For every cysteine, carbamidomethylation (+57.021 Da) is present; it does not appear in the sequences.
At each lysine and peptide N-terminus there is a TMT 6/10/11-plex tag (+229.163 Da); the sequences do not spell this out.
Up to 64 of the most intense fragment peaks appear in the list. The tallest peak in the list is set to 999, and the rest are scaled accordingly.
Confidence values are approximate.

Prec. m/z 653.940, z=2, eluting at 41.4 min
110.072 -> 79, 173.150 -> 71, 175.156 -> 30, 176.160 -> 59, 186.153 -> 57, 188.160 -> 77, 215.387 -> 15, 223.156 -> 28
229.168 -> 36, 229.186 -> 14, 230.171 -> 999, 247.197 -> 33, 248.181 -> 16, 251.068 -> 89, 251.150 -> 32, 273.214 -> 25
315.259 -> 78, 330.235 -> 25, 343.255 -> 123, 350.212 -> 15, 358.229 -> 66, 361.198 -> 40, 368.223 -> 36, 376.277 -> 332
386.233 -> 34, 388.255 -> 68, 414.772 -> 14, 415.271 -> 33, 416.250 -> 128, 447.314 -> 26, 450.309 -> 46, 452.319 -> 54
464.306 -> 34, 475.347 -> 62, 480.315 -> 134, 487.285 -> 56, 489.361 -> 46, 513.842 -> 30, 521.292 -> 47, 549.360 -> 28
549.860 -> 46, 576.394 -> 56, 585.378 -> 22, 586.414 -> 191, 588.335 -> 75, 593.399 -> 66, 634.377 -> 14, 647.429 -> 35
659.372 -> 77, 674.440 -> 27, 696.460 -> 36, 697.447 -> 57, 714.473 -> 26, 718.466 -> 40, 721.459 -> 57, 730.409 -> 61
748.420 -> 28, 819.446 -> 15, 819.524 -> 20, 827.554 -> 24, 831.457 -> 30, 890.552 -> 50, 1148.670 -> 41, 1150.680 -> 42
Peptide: LHLQPIK
How sure: 0.98
Chemical formula: C56[13C]8H109N13[15N]2O13; Bonds covered: 6 of 6; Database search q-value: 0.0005; Precursor neutral mass: 1305.865 Da; Stretches of unproven order: none
Fragment assignments: y1 at 376.277, y2 at 489.361, y3 at 586.414, y4 at 714.473, y5 at 827.554, b1 at 343.255, b2 at 480.315, b3 at 593.399, b4 at 721.459, y4-H2O at 696.460, y4-NH3 at 697.447, a1 at 315.259, a2 at 452.319, imm(H) at 110.072, tag ion at 230.171

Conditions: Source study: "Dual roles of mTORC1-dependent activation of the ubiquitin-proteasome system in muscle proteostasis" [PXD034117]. Organism: Mus musculus. Enzyme used for proteolysis: trypsin. These spectra were measured on Q Exactive HF.